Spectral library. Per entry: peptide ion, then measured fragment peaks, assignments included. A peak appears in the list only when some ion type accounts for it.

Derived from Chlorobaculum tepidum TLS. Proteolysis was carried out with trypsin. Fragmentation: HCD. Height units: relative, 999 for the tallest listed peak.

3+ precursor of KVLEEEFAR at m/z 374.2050
1) 197.116 127 "y3++"
2) 200.175 84 "a2"
3) 210.160 126 "b2-H2O"
4) 228.170 147 "b2"
5) 229.130 290 "y2-NH3"
6) 246.156 999 "y2"
7) 313.260 109 "a3"
8) 323.244 162 "b3-H2O"
9) 341.255 216 "b3"
10) 393.224 917 "y3"
11) 452.286 133 "b4-H2O"
12) 470.296 108 "b4"
13) 504.256 315 "y4-H2O"
14) 522.267 309 "y4"
15) 651.311 102 "y5"
Chance of being right: 0.99

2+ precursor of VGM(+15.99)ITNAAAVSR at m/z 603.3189
1) 205.064 86 "int(GM(+15.99))"
2) 214.118 83 "int(AAA)"
3) 245.124 36 "y2-NH3"
4) 262.151 128 "y2"
5) 287.135 27 "int(TNA)"
6) 304.132 329 "b3"
7) 318.147 46 "int(GM(+15.99)I)"
8) 328.162 27 "int(NAAA)"
9) 361.220 34 "y3"
10) 432.256 92 "y4"
11) 503.294 213 "y5"
12) 571.321 83 "prec-CH4SO++"
13) 574.331 240 "y6"
14) 688.374 390 "y7"
15) 771.407 58 "y8-H2O"
16) 789.421 999 "y8"
17) 902.506 447 "y9"
18) 1042.563 66 "y11-CH4SO"
19) 1106.563 76 "y11"
Chance of being right: 0.99

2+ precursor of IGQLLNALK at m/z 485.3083
1) 186.087 138 "int(GQ)"
2) 199.181 21 "int(LL-CO)"
3) 227.175 48 "int(LL)"
4) 228.135 45 "int(LN)"
5) 260.197 142 "y2"
6) 271.176 47 "a3"
7) 282.145 25 "b3-NH3"
8) 299.172 480 "b3"
9) 331.234 132 "y3"
10) 341.218 63 "int(LLN)"
11) 384.261 61 "a4"
12) 395.231 25 "b4-NH3"
13) 400.253 17 "y7++"
14) 412.256 165 "b4"
15) 428.251 55 "y4-NH3"
16) 445.277 309 "y4"
17) 497.345 18 "a5"
18) 525.340 35 "b5"
19) 541.336 19 "y5-NH3"
20) 558.362 396 "y5"
21) 671.446 432 "y6"
22) 693.395 62 "b7-NH3"
23) 710.420 49 "b7"
24) 782.478 120 "y7-NH3"
25) 799.504 118 "y7"
26) 839.499 204 "y8-NH3"
27) 856.526 999 "y8"
Chance of being right: 0.99

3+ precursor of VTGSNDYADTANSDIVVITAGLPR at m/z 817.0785
1) 185.165 93 "int(IV-CO)"
2) 186.087 41 "int(AN)"
3) 199.144 76 "int(VV)"
4) 201.123 85 "b2"
5) 202.082 68 "int(SN)"
6) 213.160 53 "int(IV)"
7) 215.139 41 "int(IT)"
8) 255.145 296 "y2-NH3"
9) 272.172 288 "y2"
10) 299.099 60 "int(SND-H2O)"
11) 317.109 110 "int(SND)"
12) 385.255 63 "y3"
13) 388.148 65 "int(ANSD)"
14) 442.276 484 "y4"
15) 513.315 469 "y5"
16) 556.236 54 "b6-H2O"
17) 574.245 56 "b6"
18) 614.362 828 "y6"
19) 720.289 56 "b7-NH3"
20) 727.446 946 "y7"
21) 737.310 137 "b7"
22) 790.335 60 "b8-H2O"
23) 791.318 55 "b8-NH3"
24) 808.347 134 "b8"
25) 826.514 999 "y8"
26) 923.373 129 "b9"
27) 925.582 718 "y9"
28) 1006.412 82 "b10-H2O"
29) 1024.419 83 "b10"
30) 1038.664 146 "y10"
31) 1077.445 121 "b11-H2O"
32) 1078.431 51 "b11-NH3"
33) 1095.457 91 "b11"
34) 1153.696 100 "y11"
35) 1411.561 415 "b14"
36) 1524.643 59 "b15"
Chance of being right: 0.99